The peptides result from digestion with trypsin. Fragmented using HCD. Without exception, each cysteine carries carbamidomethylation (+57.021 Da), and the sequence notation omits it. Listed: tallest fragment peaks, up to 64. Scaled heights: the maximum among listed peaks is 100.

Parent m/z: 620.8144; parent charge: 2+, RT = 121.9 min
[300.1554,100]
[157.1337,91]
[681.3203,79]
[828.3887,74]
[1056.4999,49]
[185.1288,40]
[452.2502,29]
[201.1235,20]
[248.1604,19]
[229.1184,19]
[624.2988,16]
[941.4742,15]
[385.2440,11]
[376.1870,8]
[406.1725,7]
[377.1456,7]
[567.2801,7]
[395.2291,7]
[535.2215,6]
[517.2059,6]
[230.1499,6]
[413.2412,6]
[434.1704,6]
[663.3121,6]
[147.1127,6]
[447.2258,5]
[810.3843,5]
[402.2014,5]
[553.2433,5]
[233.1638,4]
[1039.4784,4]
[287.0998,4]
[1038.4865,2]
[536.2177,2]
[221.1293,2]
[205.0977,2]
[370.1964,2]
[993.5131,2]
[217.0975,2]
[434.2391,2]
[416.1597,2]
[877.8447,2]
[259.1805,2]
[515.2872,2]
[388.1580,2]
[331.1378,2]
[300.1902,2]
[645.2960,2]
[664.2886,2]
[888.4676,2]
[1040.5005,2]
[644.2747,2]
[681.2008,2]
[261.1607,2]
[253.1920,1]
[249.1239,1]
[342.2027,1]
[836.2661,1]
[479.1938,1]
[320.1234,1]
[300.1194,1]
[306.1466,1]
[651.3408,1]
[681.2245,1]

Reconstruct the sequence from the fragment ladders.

Precursor at m/z 620.8144 and 2+, hence neutral mass 1239.614 Da.

Here is the y series, read from the C-terminus and starting from water plus a proton (19.018):
y1 147.1127: +128.0949 = K
y2 248.1604: +101.0477 = T
y3 395.2291: +147.0687 = F
y4 452.2502: +57.0211 = G
y5 567.2801: +115.0299 = maybe D
y6 624.2988: +57.0187 = G
y7 681.3203: +57.0215 = G
y8 828.3887: +147.0684 = F
y9 941.4742: +113.0855 = L/I
y10 1056.4999: +115.0257 = D
MH+ exceeds the last y ion by 184.12, corresponding to a gap that may be A + L/I (this step gives no order)

Take a proton (1.007) as the start and read the b series from the N-terminus:
b2 185.1288: +184.1215 = a gap that may be A + L/I (this step gives no order)
b3 300.1554: +115.0266 = D
b4 413.2412: +113.0858 = L/I

These singly charged ions give only part of the sequence: <gap 184.1215>DLFGG<gap 115.0299>GFTK. Each L may be isoleucine.

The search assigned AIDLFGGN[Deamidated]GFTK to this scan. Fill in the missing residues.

- AI: calculated 184.121, observed 184.1215
- N[Deamidated]: calculated 115.027, observed 115.0299
Total: 1239.614 Da calculated, 1239.614 Da from the precursor.

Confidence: confident, 99%
Annotation:
  300.1554 b(3)
  157.1337 a(2)
  681.3203 y(7)
  828.3887 y(8)
  1056.4999 y(10)
  185.1288 b(2)
  452.2502 y(4)
  201.1235 internal-ID-CO
  248.1604 y(2)
  229.1184 internal-ID
  624.2988 y(6)
  941.4742 y(9)
  385.2440 a(4)
  376.1870 internal-DLF
  377.1456 internal-FGGN[Deamidated]
  567.2801 y(5)
  395.2291 y(3)
  230.1499 y(2)-H2O
  413.2412 b(4)
  663.3121 y(7)-H2O
  147.1127 y(1)
  810.3843 y(8)-H2O
  233.1638 internal-LF-CO
  1039.4784 y(10)-NH3
  287.0998 internal-GGN[Deamidated]G
  1038.4865 y(10)-H2O
  221.1293 internal-FT-CO
  205.0977 internal-FG
  434.2391 y(4)-H2O
  664.2886 y(7)-NH3
  261.1607 internal-LF
  249.1239 internal-FT
  342.2027 internal-IDL
  320.1234 internal-N[Deamidated]GF
  306.1466 internal-GFT